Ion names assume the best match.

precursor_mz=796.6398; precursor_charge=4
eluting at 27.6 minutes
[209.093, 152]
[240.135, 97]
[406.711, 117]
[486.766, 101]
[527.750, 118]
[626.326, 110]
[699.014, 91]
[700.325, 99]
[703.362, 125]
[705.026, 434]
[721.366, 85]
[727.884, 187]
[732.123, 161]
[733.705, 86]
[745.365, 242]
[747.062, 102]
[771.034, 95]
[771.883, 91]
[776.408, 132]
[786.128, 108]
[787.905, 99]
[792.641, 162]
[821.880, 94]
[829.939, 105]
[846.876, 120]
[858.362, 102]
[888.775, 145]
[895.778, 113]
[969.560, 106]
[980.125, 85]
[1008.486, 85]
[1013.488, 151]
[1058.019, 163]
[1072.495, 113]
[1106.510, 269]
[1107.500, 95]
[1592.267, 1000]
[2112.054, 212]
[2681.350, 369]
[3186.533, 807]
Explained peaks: 745.365 is y7; 486.766 is y9++; 727.884 is y14++; 2112.054 is y20; 2681.350 is y25; 858.362 is b7; 1072.495 is b9; 821.880 is b14++; 1106.510 is b20++; 771.034 is b21+++; 527.750 is b9-H2O++; 1592.267 is precursor++; 240.135 is PAA internal
Leading candidate: MENKPEEITPEKTDSPAAENVKPAAEETK
Confidence: strong, 90%
Calculated monoisotopic mass: 3182.5289 Da
Intensity explained: 42%
Organism: Flavobacterium johnsoniae
Measured neutral mass: 3182.530 Da
Residues the ladder does not order: M1-K4, P5-E7, I8-T9, P10-D14, P16-N20, P23-K29

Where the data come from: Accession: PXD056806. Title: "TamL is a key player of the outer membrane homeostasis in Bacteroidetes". The sample derives from Flavobacterium johnsoniae. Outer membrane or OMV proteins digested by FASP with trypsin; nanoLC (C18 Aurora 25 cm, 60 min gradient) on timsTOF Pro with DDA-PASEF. Conditions of this sample: medium: CYE medium. Digestion was done with trypsin. The instrument was timsTOF Pro.